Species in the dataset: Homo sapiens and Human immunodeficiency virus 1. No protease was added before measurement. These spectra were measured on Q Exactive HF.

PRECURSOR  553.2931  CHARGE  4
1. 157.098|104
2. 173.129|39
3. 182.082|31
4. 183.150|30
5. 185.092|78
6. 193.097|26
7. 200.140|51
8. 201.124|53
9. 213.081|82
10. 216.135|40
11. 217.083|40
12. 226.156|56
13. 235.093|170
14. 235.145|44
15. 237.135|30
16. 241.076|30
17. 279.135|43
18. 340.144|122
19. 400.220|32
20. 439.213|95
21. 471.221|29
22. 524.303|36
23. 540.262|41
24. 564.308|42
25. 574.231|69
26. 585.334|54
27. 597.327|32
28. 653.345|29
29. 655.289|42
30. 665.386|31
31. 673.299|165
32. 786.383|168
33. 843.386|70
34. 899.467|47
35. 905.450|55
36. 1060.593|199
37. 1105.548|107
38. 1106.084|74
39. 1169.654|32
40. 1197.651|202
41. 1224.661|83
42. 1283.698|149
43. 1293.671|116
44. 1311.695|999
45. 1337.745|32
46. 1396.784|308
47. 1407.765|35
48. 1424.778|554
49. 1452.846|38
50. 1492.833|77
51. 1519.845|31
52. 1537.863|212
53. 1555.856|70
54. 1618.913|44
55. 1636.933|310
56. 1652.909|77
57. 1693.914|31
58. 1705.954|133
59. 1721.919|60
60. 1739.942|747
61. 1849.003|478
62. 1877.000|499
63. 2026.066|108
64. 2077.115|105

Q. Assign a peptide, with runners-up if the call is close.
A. SPSKKGPLQHHNLLVCHVTD - almost certain

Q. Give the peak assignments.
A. b12 at 1311.695, b16 at 1739.942, b13 at 1424.778, b17 at 1877.000, a17 at 1849.003, b15 at 1636.933, a13 at 1396.784, b14 at 1537.863, b11 at 1197.651, b10 at 1060.593, y2 at 235.093, y7 at 786.383, y6 at 673.299, a12 at 1283.698, internal VCH at 340.144, y18 at 2026.066, b19 at 2077.115, a2 at 157.098, internal VCHV at 439.213, internal CH-CO at 213.081, b2 at 185.092, y5 at 574.231, b16-H2O at 1721.919, b6 at 585.334, internal VT at 201.124, y8 at 899.467, b15-H2O at 1618.913, y6-H2O at 655.289, y2-H2O at 217.083, internal SK at 216.135, internal VT-CO at 173.129, b4 at 400.220, a11 at 1169.654, b14-H2O at 1519.845, internal CH at 241.076, internal HV at 237.135, y4 at 471.221

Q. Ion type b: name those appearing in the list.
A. b2, b4, b6, b10, b11, b12, b13, b14, b15, b16, b17 and b19.

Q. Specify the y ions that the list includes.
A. y2, y4, y5, y6, y7, y8 and y18.

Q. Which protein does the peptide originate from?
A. HLA class II histocompatibility antigen, DP beta 1 chain (HLA-DPB1, P04440, Homo sapiens), residues 129 to 148.

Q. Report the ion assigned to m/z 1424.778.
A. m/z 1424.778 is due to b13, that is, the first 13 residues (SPSKKGPLQHHNL), charge 1+.